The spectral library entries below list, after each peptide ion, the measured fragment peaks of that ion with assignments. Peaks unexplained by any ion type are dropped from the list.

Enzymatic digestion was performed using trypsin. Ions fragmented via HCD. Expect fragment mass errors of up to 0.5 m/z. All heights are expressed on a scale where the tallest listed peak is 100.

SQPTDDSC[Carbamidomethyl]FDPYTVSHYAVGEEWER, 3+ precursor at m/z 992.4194
175.13	21	y1
199.09	19	b2-NH3
216.08	35	b2
490.25	18	y3
619.15	16	y4
781.82	17	y13++
805.33	63	y6
806.35	17	y6 M+1
904.40	42	y7
905.40	15	y7 M+1
912.36	67	y15++
969.30	18	y16++
975.47	100	y8
976.45	52	y8 M+1
1138.44	80	y9
1139.47	47	y9 M+1
1275.57	43	y10
1276.56	34	y10 M+1
1282.01	20	y21++
1362.67	86	y11
1363.58	44	y11 M+1
1461.64	39	y12
1462.46	21	y12 M+1
1562.78	23	y13
1563.67	28	y13 M+1
1822.84	63	y15
1823.72	39	y15 M+1
Match confidence: firm

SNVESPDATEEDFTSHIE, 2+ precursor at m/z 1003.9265
202.06	100	b2
283.05	16	b3-H2O
301.15	26	b3
586.23	14	y5
959.33	15	y8-H2O
1106.36	27	y9
1207.49	16	y10
1260.46	13	y11-H2O
1278.59	23	y11
1393.41	16	y12
1490.57	53	y13
1491.51	18	y13 M+1
1577.63	17	y14
1706.65	17	y15
Match confidence: firm

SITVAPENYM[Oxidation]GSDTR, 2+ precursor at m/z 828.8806
173.06	63	a2
201.09	56	b2
276.16	100	y2
284.15	85	b3-H2O
302.11	43	b3
383.22	35	b4-H2O
845.28	38	y7
1088.40	40	y9
1185.49	91	y10
1186.47	75	y10 M+1
1256.50	43	y11
Match confidence: firm